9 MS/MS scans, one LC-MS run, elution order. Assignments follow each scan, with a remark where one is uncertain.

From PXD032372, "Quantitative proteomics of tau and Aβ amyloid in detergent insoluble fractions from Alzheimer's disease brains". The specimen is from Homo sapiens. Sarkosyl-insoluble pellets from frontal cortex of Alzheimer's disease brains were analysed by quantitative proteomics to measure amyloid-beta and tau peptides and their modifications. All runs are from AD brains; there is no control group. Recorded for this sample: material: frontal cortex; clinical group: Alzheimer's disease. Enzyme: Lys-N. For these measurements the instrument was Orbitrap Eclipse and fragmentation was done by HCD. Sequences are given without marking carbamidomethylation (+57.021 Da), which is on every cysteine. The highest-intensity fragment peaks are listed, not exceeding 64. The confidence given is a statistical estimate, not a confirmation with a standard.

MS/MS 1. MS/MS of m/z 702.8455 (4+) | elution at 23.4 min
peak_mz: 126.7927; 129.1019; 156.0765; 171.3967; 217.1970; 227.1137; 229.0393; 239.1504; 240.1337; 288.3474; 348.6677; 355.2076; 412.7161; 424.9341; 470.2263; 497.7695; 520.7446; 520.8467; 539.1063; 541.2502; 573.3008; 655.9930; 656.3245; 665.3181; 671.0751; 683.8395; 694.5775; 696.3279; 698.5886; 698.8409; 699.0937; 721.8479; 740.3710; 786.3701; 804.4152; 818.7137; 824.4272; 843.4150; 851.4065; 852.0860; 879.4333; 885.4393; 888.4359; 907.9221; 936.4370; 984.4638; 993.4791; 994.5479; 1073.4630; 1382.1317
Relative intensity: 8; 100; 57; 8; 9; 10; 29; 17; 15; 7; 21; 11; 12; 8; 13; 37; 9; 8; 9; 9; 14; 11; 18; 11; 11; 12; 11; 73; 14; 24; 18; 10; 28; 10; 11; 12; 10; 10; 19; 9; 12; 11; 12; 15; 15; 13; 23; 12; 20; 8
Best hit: no reliable match
Precursor neutral mass: 2807.353 Da

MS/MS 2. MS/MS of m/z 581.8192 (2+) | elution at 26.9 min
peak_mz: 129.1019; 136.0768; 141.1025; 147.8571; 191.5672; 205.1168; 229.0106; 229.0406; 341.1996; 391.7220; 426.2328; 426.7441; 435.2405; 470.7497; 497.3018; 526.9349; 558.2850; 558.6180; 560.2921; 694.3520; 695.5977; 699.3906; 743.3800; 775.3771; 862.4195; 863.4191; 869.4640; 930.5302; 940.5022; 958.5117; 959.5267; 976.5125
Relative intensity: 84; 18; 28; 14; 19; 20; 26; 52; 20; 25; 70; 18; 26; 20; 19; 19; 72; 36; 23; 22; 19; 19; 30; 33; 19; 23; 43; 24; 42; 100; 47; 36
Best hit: KTAPVTTTSAVS
Confidence in the match: 80%
Precursor neutral mass: 1161.624 Da
Identified fragments: {"y2": 205.1168, "b7-H2O++": 341.1996, "b8-H2O++": 391.7220, "b9-H2O++": 435.2405, "b10-H2O++": 470.7497, "b5": 497.3018, "b7": 699.3906, "b9-H2O": 869.4640, "a10": 930.5302, "b10-H2O": 940.5022, "b10": 958.5117}

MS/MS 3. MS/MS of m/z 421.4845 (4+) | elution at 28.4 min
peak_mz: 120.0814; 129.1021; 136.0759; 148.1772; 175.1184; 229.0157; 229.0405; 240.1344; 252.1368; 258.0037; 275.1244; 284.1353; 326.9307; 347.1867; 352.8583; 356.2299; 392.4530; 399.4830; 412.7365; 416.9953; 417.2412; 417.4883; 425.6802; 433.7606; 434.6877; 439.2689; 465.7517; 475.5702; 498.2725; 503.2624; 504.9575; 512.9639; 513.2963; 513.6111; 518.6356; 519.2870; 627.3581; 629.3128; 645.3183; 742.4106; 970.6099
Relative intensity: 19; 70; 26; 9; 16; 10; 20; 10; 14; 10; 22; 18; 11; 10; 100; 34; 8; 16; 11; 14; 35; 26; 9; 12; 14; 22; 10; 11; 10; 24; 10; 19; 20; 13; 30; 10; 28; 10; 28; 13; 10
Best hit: none found
Precursor neutral mass: 1681.909 Da

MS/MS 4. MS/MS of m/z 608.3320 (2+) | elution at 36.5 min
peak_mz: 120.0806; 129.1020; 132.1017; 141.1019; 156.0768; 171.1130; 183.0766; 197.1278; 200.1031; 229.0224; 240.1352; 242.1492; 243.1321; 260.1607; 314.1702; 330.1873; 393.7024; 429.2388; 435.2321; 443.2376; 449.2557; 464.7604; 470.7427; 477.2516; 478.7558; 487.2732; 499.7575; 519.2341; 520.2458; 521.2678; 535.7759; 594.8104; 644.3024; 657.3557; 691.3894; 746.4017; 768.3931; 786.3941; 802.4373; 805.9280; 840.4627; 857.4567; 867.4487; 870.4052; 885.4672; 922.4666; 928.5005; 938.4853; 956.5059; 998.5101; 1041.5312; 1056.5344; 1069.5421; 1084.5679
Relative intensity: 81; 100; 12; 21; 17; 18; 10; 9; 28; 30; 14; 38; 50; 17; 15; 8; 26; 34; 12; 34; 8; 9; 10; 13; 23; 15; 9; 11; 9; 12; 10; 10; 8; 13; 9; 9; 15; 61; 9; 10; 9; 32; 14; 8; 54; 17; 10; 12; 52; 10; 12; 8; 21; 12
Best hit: KQEEEKLAQL
Confidence in the match: 75%
Precursor neutral mass: 1214.649 Da
Identified fragments: {"y1": 132.1017, "b2-NH3": 240.1352, "y2-H2O": 242.1492, "y2-NH3": 243.1321, "y2": 260.1607, "y3-NH3": 314.1702, "b7++": 443.2376, "b8++": 478.7558, "y9-NH3++": 535.7759, "b7": 885.4672, "b8": 956.5059, "b9": 1084.5679}

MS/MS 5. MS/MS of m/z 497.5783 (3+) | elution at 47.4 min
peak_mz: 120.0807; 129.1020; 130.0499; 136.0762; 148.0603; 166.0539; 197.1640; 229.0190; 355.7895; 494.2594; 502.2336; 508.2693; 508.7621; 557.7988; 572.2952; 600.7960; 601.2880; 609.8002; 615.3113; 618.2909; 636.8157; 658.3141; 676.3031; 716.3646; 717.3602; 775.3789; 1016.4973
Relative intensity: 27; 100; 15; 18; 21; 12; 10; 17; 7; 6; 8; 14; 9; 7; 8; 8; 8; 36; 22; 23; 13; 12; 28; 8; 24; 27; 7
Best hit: KEEIERMVQEAE
Confidence in the match: 75%
Competing matches: KCGEAIRSLQEAE, probability 15%
Different peptides fit this precursor.
Precursor neutral mass: 1489.713 Da
Identified fragments (top candidate): {"y1-H2O": 130.0499, "y1": 148.0603, "b8++": 508.2693, "b9++": 572.2952, "b10++": 636.8157}

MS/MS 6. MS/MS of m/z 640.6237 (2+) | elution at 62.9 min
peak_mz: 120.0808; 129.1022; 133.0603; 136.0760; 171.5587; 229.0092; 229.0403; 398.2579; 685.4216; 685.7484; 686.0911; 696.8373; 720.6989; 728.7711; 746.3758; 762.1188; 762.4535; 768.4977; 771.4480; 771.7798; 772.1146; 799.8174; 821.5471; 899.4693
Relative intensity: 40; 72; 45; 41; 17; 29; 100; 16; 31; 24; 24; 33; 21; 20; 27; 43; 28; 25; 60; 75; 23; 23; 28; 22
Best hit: unknown
Precursor neutral mass: 1279.233 Da

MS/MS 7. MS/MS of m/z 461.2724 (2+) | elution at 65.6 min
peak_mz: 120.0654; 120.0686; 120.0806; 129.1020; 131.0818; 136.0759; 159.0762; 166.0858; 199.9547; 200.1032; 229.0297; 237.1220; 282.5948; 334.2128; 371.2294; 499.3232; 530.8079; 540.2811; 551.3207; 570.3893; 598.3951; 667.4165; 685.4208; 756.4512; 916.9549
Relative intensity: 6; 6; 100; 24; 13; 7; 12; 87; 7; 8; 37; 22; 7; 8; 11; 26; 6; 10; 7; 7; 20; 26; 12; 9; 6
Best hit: KVSLAVSAF
Confidence in the match: 95%
Share of listed intensity explained: 71%
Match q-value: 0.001
Precursor neutral mass: 920.530 Da
Identified fragments: {"imm(F)": 120.0806, "int SA-CO": 131.0818, "int SA": 159.0762, "y1": 166.0858, "y2": 237.1220, "b7-H2O++": 334.2128, "int VSLA": 371.2294, "b5": 499.3232, "b6": 598.3951, "b7-H2O": 667.4165, "b7": 685.4208, "b8": 756.4512}

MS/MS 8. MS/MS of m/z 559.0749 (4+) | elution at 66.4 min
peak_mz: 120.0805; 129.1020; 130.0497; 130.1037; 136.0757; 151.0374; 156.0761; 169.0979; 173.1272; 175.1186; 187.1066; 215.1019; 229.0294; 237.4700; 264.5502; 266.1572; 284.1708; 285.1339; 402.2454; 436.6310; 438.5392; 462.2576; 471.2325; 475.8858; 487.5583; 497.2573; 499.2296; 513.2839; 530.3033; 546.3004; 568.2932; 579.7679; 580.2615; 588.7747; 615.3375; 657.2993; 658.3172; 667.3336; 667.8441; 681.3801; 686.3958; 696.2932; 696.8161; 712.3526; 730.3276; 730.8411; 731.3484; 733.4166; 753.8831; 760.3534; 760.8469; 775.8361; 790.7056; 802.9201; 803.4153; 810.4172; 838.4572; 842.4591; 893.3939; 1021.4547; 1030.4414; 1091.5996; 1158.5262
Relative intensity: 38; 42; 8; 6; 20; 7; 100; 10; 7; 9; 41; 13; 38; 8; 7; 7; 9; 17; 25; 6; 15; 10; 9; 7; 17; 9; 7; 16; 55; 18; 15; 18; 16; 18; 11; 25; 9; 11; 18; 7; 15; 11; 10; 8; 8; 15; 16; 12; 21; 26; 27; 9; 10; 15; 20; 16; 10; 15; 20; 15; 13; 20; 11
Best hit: no reliable match
Precursor neutral mass: 2232.270 Da

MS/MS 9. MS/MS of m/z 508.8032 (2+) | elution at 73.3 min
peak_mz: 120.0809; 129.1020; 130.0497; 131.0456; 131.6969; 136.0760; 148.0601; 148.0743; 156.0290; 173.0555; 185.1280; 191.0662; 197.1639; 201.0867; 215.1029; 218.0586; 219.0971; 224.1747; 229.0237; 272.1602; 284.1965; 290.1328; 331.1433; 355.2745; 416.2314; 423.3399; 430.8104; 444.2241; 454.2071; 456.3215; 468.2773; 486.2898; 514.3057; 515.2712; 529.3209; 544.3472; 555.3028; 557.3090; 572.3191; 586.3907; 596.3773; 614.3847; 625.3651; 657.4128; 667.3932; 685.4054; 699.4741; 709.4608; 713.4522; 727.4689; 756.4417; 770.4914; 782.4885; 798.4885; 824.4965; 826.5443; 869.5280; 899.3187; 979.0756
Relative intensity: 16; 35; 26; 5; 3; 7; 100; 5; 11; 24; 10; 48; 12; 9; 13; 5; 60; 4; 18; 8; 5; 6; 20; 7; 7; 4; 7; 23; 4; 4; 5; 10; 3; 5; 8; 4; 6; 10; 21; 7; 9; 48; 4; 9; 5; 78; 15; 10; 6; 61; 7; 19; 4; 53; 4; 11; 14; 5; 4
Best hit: KLTLSALVDG
Confidence in the match: 90%
Share of listed intensity explained: 27%
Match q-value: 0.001
Precursor neutral mass: 1015.592 Da
Identified fragments: {"y2-H2O": 173.0555, "y2": 191.0662, "b2-H2O": 224.1747, "int LSA": 272.1602, "int ALV": 284.1965, "y3": 290.1328, "b4": 456.3215, "a6": 586.3907, "b6-H2O": 596.3773, "b6": 614.3847, "a7": 699.4741, "b7-H2O": 709.4608, "b7": 727.4689, "b8": 826.5443}